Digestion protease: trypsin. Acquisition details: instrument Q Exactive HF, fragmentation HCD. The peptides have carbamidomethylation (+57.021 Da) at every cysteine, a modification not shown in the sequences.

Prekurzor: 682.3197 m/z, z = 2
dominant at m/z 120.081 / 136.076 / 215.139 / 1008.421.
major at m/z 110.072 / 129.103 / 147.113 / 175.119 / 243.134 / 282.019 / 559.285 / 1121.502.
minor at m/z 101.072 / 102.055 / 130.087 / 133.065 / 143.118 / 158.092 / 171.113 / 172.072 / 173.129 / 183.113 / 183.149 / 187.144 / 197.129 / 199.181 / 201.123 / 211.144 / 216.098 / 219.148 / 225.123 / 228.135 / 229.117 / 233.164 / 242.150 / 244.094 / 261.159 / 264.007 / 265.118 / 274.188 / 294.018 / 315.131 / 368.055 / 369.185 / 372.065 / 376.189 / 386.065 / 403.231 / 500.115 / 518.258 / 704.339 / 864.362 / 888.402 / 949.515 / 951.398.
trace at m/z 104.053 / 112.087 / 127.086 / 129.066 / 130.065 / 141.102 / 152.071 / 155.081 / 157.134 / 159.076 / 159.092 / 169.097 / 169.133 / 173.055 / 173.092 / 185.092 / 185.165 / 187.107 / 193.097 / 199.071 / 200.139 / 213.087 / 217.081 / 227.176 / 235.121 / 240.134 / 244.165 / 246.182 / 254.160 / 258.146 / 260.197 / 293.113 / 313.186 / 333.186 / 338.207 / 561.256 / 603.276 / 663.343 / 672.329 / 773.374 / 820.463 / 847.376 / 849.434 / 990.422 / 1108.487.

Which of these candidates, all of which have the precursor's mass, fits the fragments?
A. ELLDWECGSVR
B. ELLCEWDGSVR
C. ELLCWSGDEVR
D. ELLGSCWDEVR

D; ELLGSCWDEVR.

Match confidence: very high, 99%
Peak assignments: 102.06 (a1); 112.09 (immonium R-NH3); 158.09 (y1-NH3); 159.09 (immonium W); 175.12 (y1); 215.14 (a2); 225.12 (b2-H2O); 240.13 (internal LGS-H2O); 243.13 (b2); 258.15 (internal LGS); 274.19 (y2); 338.21 (b3-H2O); 403.23 (y3); 518.26 (y4); 561.26 (y9^2); 704.34 (y5); 864.36 (y6); 951.40 (y7); 1008.42 (y8); 1121.50 (y9)